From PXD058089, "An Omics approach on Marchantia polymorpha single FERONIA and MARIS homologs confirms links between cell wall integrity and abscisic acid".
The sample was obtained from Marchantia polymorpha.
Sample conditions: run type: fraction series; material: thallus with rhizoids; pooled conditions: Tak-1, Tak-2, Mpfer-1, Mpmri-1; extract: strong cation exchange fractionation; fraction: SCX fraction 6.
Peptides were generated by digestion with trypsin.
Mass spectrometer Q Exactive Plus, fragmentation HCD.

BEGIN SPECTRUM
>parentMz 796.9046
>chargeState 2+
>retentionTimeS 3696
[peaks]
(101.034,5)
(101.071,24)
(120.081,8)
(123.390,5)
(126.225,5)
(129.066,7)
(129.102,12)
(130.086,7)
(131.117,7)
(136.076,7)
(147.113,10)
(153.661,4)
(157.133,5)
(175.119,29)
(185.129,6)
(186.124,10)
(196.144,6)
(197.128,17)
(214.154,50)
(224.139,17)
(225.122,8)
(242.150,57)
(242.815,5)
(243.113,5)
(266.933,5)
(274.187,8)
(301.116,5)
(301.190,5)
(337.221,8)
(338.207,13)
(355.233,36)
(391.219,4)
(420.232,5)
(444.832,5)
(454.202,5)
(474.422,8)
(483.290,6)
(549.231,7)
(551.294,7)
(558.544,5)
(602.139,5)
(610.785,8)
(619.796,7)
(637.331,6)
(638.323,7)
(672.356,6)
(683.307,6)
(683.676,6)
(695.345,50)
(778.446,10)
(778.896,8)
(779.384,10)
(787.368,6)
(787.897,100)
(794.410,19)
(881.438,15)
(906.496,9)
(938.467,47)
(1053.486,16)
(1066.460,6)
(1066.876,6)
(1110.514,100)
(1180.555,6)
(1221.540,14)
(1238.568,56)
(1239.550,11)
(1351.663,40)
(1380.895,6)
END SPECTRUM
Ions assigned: 787.897 (prec-H2O 2+); 1110.514 (y11); 242.150 (b2); 1238.568 (y12); 214.154 (a2); 695.345 (y6); 938.467 (y9); 1351.663 (y13); 355.233 (b3); 175.119 (y1); 101.071 (a1); 794.410 (y7); 224.139 (b2-H2O); 1053.486 (y10); 881.438 (y8); 1221.540 (y12-NH3); 338.207 (b3-NH3); 610.785 (y12-H2O 2+); 337.221 (b3-H2O); 225.122 (b2-NH3); 274.187 (y2); 551.294 (y4); 638.323 (y5); 136.076 (Y immonium); 619.796 (y12 2+); 637.331 (b6-H2O); 483.290 (b4); 301.116 (int(QGN[+0.9840]))
Rank 1: QLLQGN[+0.9840]GSVGSNYVR (99%)
Theoretical neutral mass: 1591.7954 Da | Share of listed intensity explained: 73% | Backbone bonds with an ion: 12 of 14 | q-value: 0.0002 | Protein: DFDF domain-containing protein (AXG93_2116s1060, A0A176VMD4) | Position in protein: 426-440 | Species: Marchantia polymorpha | Residues the ladder does not order: Q1-L2, N12-Y13